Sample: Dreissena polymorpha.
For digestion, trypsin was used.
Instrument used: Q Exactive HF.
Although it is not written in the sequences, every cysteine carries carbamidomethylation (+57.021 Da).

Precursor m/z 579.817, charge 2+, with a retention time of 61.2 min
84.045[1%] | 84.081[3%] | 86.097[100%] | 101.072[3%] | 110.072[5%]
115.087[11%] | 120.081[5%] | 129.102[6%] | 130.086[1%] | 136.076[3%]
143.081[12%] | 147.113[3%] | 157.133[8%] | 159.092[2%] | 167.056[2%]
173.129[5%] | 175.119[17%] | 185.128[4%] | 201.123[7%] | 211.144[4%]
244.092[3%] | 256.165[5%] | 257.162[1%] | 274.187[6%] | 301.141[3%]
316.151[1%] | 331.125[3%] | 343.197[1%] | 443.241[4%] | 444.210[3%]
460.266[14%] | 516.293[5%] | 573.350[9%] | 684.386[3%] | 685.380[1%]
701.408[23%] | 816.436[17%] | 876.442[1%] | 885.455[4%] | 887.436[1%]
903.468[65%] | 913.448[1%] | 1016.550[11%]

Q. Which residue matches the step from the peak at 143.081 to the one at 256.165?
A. A gap of 113.084 fits leucine or isoleucine (L/I), residue mass 113.084.

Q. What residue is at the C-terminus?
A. Residue: arginine (R).

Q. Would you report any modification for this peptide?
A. No modification to report.

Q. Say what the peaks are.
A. 175.119 [y1], 274.187 [y2], 460.266 [y3], 573.350 [y4], 701.408 [y5], 816.436 [y6], 903.468 [y7], 1016.550 [y8], 143.081 [b2], 256.165 [b3], 343.197 [b4], 257.162 [y2-NH3], 443.241 [y3-NH3], 684.386 [y5-NH3], 115.087 [a2], 157.133 [int(AI-CO)], 173.129 [int(IS-CO)], 185.128 [int(AI)], 201.123 [int(IS)], 244.092 [int(DQ)], 316.151 [int(ISD)], 331.125 [int(SDQ)], 444.210 [int(ISDQ)], 84.045 [immonium Q-NH3], 86.097 [immonium L/I], 101.072 [immonium Q], 159.092 [immonium W]

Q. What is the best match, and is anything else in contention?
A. AAISDQIWVR
Conf.: very high, 99%

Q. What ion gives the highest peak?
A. At m/z 86.097: immonium L/I, corresponding to the immonium ion of leucine or isoleucine.

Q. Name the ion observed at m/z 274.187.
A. m/z 274.187 is identified as y2, representing the last 2 residues (VR), charge 1+.